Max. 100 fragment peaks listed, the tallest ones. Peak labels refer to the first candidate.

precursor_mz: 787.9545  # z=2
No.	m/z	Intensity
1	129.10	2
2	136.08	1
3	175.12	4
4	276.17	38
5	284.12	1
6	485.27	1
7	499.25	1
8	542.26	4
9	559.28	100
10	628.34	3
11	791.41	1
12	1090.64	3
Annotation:
y1: 175.12
y9: 1090.64
b5: 485.27
ID: AGKLDPHLVLDQLR, 0.60; alternatively other, 0.40

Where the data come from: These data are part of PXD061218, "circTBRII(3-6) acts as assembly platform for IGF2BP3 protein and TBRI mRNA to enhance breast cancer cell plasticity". In terms of species, the sample is from Homo sapiens. For digestion, trypsin was used. Fragmentation was carried out by HCD, with Orbitrap Exploris 480 as the instrument.